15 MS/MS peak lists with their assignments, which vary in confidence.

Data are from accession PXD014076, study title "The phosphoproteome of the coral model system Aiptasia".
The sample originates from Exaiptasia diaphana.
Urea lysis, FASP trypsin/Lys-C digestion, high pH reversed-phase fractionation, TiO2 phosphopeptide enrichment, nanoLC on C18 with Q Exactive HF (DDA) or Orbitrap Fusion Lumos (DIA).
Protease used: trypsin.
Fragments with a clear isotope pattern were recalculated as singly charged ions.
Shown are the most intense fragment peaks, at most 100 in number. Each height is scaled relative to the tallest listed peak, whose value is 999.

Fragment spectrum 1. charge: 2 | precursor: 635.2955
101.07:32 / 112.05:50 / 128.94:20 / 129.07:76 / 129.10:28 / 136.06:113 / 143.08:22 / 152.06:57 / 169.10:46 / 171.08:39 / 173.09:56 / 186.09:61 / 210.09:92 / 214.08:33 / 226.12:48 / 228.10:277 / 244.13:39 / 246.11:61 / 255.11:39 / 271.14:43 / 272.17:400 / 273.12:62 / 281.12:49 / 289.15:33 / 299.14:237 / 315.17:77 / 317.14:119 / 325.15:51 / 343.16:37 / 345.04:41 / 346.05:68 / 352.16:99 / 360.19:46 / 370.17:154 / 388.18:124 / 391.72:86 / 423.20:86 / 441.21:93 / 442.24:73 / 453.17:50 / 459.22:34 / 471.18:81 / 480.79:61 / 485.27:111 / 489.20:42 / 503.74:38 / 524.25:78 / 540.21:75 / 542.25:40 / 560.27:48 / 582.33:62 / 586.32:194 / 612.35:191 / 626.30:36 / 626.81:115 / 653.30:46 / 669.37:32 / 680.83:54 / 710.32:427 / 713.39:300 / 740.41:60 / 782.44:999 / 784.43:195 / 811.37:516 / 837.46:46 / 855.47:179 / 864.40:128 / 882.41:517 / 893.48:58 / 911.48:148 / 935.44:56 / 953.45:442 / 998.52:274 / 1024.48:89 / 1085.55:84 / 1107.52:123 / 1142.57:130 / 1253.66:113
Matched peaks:
- int(AA), 143.08
- int(TA), 173.09
- int(TAA-H2O), 226.12
- b(3)-H2O, 228.10
- int(TAA), 244.13
- b(3), 246.11
- y(2), 272.17
- a(4), 289.15
- b(4)-H2O, 299.14
- int(TAAA), 315.17
- b(4), 317.14
- a(5), 360.19
- b(5)-H2O, 370.17
- b(5), 388.18
- b(6)-H2O, 441.21
- y(4)-H3PO4, 442.24
- b(6), 459.22
- y(10)-H2O++, 503.74
- y(4), 540.21
- b(7)-H2O, 542.25
- b(7), 560.27
- y(6)-H3PO4, 612.35
- y(5), 653.30
- y(6), 710.32
- y(7)-H3PO4, 713.39
- y(8)-H3PO4, 784.43
- y(7), 811.37
- y(9)-H3PO4, 855.47
- y(8)-H2O, 864.40
- y(8), 882.41
- y(9)-H2O, 935.44
- y(9), 953.45
- y(10), 1024.48
- y(11)-H2O, 1107.52
Proposed peptide: GSTAAATGLTS[Phospho]PR
ID confidence: secure
Protein: CAP-Gly domain-containing protein (A0A913WSX0) | Species: Exaiptasia diaphana

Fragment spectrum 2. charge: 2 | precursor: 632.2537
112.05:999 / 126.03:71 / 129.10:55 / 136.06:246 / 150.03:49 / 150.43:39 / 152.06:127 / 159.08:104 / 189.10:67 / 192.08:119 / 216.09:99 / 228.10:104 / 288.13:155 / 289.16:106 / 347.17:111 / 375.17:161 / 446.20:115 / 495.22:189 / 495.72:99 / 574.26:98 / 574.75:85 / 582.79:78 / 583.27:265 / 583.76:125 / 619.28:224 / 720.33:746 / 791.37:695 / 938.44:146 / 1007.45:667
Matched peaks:
- b(2), 159.08
- b(3)-H3PO4, 228.10
- y(2), 289.16
- b(4)-H3PO4, 375.17
- b(5)-H3PO4, 446.20
- precursor-H3PO4++, 583.27
- y(5), 619.28
- y(6), 720.33
- y(7), 791.37
- y(8), 938.44
- y(9)-H3PO4, 1007.45
Proposed peptide: SAS[Phospho]FATNSENR
ID confidence: secure
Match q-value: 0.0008 | Protein: TBC1 domain family member 1 (A0A913XYD9) | Species: Exaiptasia diaphana

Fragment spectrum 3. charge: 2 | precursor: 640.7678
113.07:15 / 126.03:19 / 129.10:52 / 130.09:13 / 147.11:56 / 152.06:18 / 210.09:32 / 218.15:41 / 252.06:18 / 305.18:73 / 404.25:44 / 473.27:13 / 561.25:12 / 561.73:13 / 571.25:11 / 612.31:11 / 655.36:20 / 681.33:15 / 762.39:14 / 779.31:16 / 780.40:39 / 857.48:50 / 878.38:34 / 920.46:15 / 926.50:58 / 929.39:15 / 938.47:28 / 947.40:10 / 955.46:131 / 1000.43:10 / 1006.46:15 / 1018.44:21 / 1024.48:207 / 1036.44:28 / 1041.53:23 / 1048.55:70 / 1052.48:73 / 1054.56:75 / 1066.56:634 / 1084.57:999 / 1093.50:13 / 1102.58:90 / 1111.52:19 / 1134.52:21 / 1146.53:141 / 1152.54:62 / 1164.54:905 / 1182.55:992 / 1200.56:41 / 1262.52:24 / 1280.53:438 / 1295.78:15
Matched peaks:
- y(1)-H2O, 129.10
- y(1)-NH3, 130.09
- y(1), 147.11
- y(2), 218.15
- y(3), 305.18
- y(4), 404.25
- y(5)-H3PO4, 473.27
- y(5), 571.25
- b(6)-H3PO4, 612.31
- b(7)-H3PO4, 779.31
- y(8)-H3PO4, 857.48
- b(8)-H3PO4, 878.38
- y(8), 955.46
- y(9)-H3PO4, 1024.48
- b(10)-H3PO4, 1036.44
- y(10)-H3PO4, 1111.52
- precursor, 1280.53
Proposed peptide: ASS[Phospho]LRDS[Phospho]VSAK
ID confidence: probable
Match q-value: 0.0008 | Protein: 40S ribosomal protein S6 (A0A913XHB6) | Species: Exaiptasia diaphana

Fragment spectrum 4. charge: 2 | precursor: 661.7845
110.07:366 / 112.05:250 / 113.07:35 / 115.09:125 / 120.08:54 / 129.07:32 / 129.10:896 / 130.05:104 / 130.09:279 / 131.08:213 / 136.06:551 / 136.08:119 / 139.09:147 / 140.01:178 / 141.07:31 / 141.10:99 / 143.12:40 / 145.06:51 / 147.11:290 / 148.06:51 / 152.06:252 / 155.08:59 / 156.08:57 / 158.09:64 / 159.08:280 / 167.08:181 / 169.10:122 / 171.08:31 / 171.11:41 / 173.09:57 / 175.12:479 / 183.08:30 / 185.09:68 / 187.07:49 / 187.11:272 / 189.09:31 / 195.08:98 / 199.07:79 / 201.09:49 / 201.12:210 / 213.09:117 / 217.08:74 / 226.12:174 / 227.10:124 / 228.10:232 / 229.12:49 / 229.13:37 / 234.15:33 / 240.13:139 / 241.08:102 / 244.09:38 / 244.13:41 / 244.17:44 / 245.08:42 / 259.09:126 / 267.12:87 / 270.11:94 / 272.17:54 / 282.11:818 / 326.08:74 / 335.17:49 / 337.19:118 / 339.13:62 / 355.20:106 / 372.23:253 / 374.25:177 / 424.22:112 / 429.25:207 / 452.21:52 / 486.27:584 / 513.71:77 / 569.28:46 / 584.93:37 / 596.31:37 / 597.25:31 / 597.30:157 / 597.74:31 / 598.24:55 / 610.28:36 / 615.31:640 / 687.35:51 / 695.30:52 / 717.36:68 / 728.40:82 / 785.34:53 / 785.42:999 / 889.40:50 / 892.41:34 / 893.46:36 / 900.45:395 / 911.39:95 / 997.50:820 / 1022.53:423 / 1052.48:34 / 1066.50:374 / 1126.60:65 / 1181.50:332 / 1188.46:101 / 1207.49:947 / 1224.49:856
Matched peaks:
- y(1)-H2O, 129.10
- y(1)-NH3, 130.09
- a(2), 131.08
- b(2)-H2O, 141.07
- y(1), 147.11
- b(2), 159.08
- b(3)-H3PO4, 228.10
- int(EGG), 244.09
- int(PDG), 270.11
- b(3), 326.08
- y(3)-NH3, 355.20
- y(3), 372.23
- y(4), 429.25
- y(5), 486.27
- y(6)-H2O, 597.30
- b(7)-H3PO4, 610.28
- y(6), 615.31
- y(7), 728.40
- y(8), 785.42
- y(9), 900.45
- y(10), 997.50
Proposed peptide: SAS[Phospho]PDGIEGGPQK
ID confidence: probable
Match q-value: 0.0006 | Protein: Uncharacterized protein (A0A913YJW1) | Species: Exaiptasia diaphana

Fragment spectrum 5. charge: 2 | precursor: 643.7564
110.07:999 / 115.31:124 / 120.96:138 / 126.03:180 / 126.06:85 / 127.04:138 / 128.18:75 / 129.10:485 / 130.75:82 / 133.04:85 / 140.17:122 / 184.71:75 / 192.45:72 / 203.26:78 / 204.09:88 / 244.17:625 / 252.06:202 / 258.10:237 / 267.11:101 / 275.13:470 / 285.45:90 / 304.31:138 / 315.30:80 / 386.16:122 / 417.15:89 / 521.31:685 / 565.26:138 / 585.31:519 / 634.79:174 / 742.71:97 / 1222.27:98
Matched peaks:
- imm H, 110.07
- y(1)-H2O, 129.10
- y(2), 244.17
- int(HE), 267.11
- b(2), 275.13
- b(3)-H2O, 386.16
- y(5)-CH4SO, 521.31
- y(5), 585.31
Proposed peptide: HHEMS[Phospho]PPM[Oxidation]PK
ID confidence: probable
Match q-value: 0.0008

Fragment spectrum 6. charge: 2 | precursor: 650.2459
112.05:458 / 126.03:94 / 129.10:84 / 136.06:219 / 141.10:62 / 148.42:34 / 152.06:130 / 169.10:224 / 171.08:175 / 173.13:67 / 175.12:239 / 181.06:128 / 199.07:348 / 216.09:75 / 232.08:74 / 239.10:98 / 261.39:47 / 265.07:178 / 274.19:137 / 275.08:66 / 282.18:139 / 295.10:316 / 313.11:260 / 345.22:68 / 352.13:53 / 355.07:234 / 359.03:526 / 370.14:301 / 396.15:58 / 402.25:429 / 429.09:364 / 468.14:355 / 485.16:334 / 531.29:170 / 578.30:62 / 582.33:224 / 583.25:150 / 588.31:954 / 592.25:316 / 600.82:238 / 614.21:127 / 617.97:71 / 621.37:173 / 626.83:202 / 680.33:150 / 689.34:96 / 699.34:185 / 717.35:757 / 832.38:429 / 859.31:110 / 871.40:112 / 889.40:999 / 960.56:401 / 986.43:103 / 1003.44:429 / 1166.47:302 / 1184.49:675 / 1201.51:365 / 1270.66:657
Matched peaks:
- y(1), 175.12
- b(2)-H3PO4, 199.07
- y(2), 274.19
- b(3)-H3PO4, 313.11
- y(3), 345.22
- b(4)-H3PO4, 370.14
- y(4), 402.25
- b(5)-H3PO4, 485.16
- y(5), 531.29
- y(6), 588.31
- b(6)-H3PO4, 614.21
- y(7)-H2O, 699.34
- y(7), 717.35
- y(8), 832.38
- y(9), 889.40
- y(10), 1003.44
Proposed peptide: [Acetyl]-SS[Phospho]NGDEGEGAVR
ID confidence: uncertain
Not ruled out: [Acetyl]-S[Phospho]SNGDEGEGAVR, outside chance
The site of the modification is ambiguous.
Protein: K Homology domain-containing protein (A0A913Y9Q2) | Species: Exaiptasia diaphana

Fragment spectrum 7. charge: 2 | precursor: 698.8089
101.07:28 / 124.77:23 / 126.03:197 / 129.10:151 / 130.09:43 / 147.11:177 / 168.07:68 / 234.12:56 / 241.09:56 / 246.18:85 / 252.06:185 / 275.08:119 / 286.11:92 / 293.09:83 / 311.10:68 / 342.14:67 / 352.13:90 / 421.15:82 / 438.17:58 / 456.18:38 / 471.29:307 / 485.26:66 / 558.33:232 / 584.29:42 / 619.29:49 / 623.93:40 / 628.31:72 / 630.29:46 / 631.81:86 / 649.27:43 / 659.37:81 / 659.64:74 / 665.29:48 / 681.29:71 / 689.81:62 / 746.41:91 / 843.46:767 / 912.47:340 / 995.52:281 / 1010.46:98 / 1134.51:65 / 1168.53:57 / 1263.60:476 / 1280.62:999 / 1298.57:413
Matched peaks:
- imm Q, 101.07
- y(1)-H2O, 129.10
- y(1)-NH3, 130.09
- y(1), 147.11
- y(2), 246.18
- b(4), 286.11
- b(6)-H3PO4, 456.18
- y(4), 471.29
- y(5), 558.33
- y(6), 659.37
- precursor-H2O++, 689.81
- y(7), 746.41
- y(8), 843.46
- y(9)-H3PO4, 912.47
- y(9), 1010.46
- y(11), 1168.53
Proposed peptide: GGNGTS[Phospho]PSTSPQVK
ID confidence: secure
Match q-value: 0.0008 | Protein: FAM124 domain-containing protein (A0A913YM51) | Species: Exaiptasia diaphana

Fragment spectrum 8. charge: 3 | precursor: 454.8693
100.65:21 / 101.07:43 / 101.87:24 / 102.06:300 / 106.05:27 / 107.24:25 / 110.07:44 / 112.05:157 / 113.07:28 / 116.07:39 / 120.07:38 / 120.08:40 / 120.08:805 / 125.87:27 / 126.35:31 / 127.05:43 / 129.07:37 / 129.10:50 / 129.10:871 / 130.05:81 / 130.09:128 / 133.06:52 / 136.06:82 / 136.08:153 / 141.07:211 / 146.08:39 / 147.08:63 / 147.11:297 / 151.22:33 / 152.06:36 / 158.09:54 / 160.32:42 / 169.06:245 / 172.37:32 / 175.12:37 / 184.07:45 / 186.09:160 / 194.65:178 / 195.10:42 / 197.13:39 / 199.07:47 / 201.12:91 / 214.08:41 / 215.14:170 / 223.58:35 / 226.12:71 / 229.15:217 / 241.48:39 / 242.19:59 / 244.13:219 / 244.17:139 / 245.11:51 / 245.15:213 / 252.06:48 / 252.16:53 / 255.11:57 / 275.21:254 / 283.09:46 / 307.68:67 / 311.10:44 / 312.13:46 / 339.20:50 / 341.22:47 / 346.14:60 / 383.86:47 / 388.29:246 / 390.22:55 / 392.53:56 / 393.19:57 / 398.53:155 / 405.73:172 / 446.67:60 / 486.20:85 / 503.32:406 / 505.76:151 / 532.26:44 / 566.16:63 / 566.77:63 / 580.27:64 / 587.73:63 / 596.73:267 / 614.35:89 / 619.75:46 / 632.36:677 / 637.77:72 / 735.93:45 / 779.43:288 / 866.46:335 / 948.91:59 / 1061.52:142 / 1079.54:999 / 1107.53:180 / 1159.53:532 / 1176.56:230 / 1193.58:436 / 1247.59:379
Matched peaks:
- imm E, 102.06
- imm F, 120.08
- y(1)-H2O, 129.10
- y(1)-NH3, 130.09
- y(1), 147.11
- a(2), 158.09
- b(2)-NH3, 169.06
- b(2), 186.09
- y(3)++, 194.65
- int(LK), 242.19
- y(4)++, 252.16
- b(3)-H3PO4, 255.11
- y(2), 275.21
- y(5)-H2O++, 307.68
- b(4)-H3PO4, 312.13
- y(3), 388.29
- y(6)++, 390.22
- b(6)-H3PO4, 486.20
- y(4), 503.32
- y(9)++, 505.76
- b(6)-H2O, 566.16
- y(5)-H2O, 614.35
- y(5), 632.36
- y(11)-NH3++, 637.77
- y(6), 779.43
- y(7), 866.46
- y(10)-H3PO4, 1079.54
- y(11)-H3PO4, 1193.58
Proposed peptide: ANS[Phospho]GSSFEDLKK
ID confidence: secure
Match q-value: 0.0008 | Protein: Acetyl-CoA carboxylase (A0A913XDL4) | Species: Exaiptasia diaphana

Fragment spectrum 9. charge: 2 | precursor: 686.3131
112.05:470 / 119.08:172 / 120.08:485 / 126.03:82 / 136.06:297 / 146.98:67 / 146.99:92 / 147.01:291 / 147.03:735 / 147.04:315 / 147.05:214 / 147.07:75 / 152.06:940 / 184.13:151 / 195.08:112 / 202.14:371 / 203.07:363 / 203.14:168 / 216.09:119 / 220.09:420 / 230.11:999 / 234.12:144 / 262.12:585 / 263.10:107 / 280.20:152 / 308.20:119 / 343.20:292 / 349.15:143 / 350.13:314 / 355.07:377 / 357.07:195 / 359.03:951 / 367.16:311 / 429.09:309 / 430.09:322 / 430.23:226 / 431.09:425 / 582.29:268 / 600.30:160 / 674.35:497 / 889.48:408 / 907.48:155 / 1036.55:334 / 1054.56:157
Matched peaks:
- imm F, 120.08
- y(2)-NH3, 203.07
- y(2), 220.09
- b(2), 230.11
- int(PPI), 308.20
- b(3), 343.20
- y(3)-H2O, 349.15
- y(3)-NH3, 350.13
- y(3), 367.16
- b(4), 430.23
- b(6)-H3PO4, 600.30
- y(6), 674.35
- b(9)-H3PO4, 907.48
- b(10)-H3PO4, 1054.56
Proposed peptide: TQLSST[Phospho]PPIFNS
ID confidence: uncertain
Not ruled out: TQLSS[Phospho]TPPIFNS, outside chance
The site of the modification is ambiguous.
Protein: SSD domain-containing protein (A0A913XS01) | Species: Exaiptasia diaphana

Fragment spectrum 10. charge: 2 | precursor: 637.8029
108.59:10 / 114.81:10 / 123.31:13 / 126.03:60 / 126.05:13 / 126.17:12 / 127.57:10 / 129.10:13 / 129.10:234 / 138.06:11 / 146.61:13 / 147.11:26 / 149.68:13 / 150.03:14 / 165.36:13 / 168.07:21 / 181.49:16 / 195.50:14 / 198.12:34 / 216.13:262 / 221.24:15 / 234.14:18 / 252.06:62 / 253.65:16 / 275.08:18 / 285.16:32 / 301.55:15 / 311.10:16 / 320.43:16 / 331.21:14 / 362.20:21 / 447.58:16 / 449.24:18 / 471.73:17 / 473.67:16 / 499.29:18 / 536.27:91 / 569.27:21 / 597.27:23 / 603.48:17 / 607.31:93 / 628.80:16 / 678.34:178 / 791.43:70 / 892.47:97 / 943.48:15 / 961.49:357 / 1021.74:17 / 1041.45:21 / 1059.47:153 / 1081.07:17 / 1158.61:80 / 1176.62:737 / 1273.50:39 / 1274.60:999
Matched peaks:
- y(1)-H2O, 129.10
- y(1), 147.11
- b(2)-H2O, 198.12
- b(2), 216.13
- y(2), 234.14
- b(3)-H3PO4, 285.16
- y(4), 362.20
- y(5), 449.24
- b(5)-H3PO4, 499.29
- y(6), 536.27
- a(5), 569.27
- b(5), 597.27
- y(7), 607.31
- precursor-H2O++, 628.80
- y(8), 678.34
- y(9), 791.43
- y(10), 892.47
- b(11)-H3PO4, 943.48
- y(11)-H3PO4, 961.49
- b(11), 1041.45
- y(11), 1059.47
- precursor, 1274.60
Proposed peptide: SKS[Phospho]TLAASSGASK
ID confidence: secure
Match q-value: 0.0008 | Protein: cyclin-dependent kinase (A0A913X2Q7) | Species: Exaiptasia diaphana

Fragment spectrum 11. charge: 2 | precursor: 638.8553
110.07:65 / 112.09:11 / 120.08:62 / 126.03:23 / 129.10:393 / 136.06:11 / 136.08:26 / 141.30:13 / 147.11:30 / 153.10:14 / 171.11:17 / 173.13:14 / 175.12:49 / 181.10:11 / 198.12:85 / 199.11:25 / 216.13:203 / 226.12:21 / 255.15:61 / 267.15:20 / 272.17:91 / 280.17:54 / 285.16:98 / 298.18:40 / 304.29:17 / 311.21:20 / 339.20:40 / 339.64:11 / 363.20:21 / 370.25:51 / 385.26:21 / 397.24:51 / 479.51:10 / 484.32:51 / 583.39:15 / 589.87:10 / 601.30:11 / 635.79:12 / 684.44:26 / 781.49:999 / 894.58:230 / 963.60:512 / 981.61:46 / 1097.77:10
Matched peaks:
- imm R-NH3, 112.09
- y(1), 175.12
- b(2)-H2O, 198.12
- b(2)-NH3, 199.11
- b(2), 216.13
- y(2)-NH3, 255.15
- y(2), 272.17
- int(PTV-H2O), 280.17
- b(3)-H3PO4, 285.16
- int(PTV), 298.18
- y(3), 385.26
- y(4), 484.32
- y(5), 583.39
- precursor-H3PO4++, 589.87
- y(6), 684.44
- y(7), 781.49
- y(8), 894.58
- y(9)-H3PO4, 963.60
Proposed peptide: SKS[Phospho]LPTVVIPR
ID confidence: probable
Not ruled out: S[Phospho]KSLPTVVIPR, outside chance
The site of the modification is ambiguous.
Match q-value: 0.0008

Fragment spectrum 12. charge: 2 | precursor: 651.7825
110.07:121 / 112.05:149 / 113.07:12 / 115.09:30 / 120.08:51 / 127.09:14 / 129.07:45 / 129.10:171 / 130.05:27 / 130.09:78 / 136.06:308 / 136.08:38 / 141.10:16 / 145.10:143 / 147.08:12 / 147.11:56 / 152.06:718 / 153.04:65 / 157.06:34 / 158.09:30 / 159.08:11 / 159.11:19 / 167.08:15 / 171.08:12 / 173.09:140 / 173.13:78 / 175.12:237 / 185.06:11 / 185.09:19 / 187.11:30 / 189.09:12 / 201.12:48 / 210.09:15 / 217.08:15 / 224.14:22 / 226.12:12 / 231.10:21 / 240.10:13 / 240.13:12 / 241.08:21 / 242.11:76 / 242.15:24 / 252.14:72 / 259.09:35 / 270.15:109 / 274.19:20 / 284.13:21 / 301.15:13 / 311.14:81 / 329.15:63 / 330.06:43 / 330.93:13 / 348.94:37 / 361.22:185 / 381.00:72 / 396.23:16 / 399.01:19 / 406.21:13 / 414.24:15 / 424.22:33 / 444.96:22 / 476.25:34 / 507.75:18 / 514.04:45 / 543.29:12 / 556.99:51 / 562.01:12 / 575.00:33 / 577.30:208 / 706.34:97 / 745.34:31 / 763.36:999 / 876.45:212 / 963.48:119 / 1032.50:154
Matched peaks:
- a(2), 145.10
- y(1)-NH3, 158.09
- int(SV-CO), 159.11
- b(2), 173.09
- int(SL-CO), 173.13
- y(1), 175.12
- int(SV), 187.11
- int(TD-CO), 189.09
- int(SL), 201.12
- int(TD), 217.08
- int(ET), 231.10
- b(3)-H3PO4, 242.11
- y(2), 274.19
- b(4)-H3PO4, 329.15
- y(3), 361.22
- y(4), 476.25
- y(5), 577.30
- y(6), 706.34
- y(7)-H2O, 745.34
- y(7), 763.36
- y(8), 876.45
- y(9), 963.48
- y(10)-H3PO4, 1032.50
Proposed peptide: TAS[Phospho]SLGETDSVR
ID confidence: secure
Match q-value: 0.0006 | Protein: Phospholipid scramblase (A0A913XQE6) | Species: Exaiptasia diaphana

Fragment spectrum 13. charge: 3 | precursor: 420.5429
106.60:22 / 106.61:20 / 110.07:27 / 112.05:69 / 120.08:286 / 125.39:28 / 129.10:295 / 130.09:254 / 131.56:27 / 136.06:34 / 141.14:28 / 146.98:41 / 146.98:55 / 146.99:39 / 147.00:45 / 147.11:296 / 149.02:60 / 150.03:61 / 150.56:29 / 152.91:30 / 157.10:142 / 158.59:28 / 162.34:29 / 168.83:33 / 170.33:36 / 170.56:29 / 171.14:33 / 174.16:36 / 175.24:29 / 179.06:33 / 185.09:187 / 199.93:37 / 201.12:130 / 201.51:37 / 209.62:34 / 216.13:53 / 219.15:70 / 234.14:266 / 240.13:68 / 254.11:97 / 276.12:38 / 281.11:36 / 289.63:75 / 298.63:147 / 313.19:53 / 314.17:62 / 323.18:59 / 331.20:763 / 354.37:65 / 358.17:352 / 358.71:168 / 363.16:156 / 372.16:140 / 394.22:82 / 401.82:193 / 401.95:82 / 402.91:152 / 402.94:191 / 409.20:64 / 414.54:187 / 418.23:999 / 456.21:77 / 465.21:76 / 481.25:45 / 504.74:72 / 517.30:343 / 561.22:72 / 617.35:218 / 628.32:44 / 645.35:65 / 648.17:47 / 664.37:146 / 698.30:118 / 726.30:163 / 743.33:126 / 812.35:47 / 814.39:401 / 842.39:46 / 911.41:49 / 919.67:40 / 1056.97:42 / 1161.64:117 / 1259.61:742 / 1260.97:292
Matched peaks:
- imm F, 120.08
- y(1)-H2O, 129.10
- y(1)-NH3, 130.09
- y(1), 147.11
- y(3)-H2O++, 157.10
- int(SP), 185.09
- y(4)++, 209.62
- y(2)-H2O, 216.13
- y(2), 234.14
- b(5)-H2O++, 289.63
- b(5)++, 298.63
- y(3)-H2O, 313.19
- y(3)-NH3, 314.17
- b(6)-H3PO4++, 323.18
- y(3), 331.20
- b(6)-H2O++, 363.16
- b(6)++, 372.16
- precursor-H2O+++, 414.54
- y(4), 418.23
- b(8)-H2O++, 456.21
- b(8)++, 465.21
- b(9)-H2O++, 504.74
- y(5), 517.30
- b(6)-H3PO4, 645.35
- y(6), 664.37
- b(6)-NH3, 726.30
- b(6), 743.33
- a(7), 814.39
- b(7), 842.39
- b(8)-H2O, 911.41
- precursor, 1259.61
Proposed peptide: KRS[Phospho]GSFVSPSK
ID confidence: favoured
Not ruled out: KRSGS[Phospho]FVSPSK, outside chance
The site of the modification is ambiguous.
Protein: Lamin (A0A913XHC1) | Species: Exaiptasia diaphana

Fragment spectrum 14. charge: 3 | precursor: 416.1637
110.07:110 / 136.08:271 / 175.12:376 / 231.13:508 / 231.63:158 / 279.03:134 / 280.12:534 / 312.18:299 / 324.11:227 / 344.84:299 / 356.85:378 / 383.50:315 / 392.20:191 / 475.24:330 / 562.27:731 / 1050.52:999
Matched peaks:
- imm H, 110.07
- imm Y, 136.08
- y(1), 175.12
- y(2), 312.18
- b(2), 324.11
- precursor-H3PO4+++, 383.50
- y(3), 475.24
- y(4), 562.27
Proposed peptide: RS[Phospho]PS[Phospho]PSYHR
ID confidence: probable
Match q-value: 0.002 | Protein: CWF21 domain-containing protein (A0A913WSW5) | Species: Exaiptasia diaphana

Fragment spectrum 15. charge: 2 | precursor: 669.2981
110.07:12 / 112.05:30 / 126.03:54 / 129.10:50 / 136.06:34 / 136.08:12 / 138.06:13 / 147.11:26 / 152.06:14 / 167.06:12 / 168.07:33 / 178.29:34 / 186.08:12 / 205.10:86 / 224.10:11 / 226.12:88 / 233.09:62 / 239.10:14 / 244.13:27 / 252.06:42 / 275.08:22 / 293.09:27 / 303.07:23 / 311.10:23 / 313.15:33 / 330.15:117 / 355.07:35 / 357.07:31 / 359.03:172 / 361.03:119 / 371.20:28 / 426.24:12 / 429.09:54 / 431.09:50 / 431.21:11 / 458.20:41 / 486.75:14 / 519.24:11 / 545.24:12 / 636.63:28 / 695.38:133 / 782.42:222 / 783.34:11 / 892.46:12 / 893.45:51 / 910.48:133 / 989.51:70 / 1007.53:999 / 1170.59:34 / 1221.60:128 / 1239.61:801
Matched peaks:
- imm H, 110.07
- y(1)-H2O, 129.10
- imm Y, 136.08
- y(1), 147.11
- int(PQ), 226.12
- b(2)-H3PO4, 233.09
- a(2), 303.07
- int(PQS), 313.15
- b(3)-H3PO4, 330.15
- y(3), 371.20
- b(4)-H3PO4, 458.20
- b(5)-H3PO4, 545.24
- y(6), 695.38
- y(7), 782.42
- y(8)-H2O, 892.46
- y(8)-NH3, 893.45
- y(8), 910.48
- y(9)-H2O, 989.51
- y(9), 1007.53
- y(10), 1170.59
Proposed peptide: S[Phospho]YPQSPQVSHK
ID confidence: secure
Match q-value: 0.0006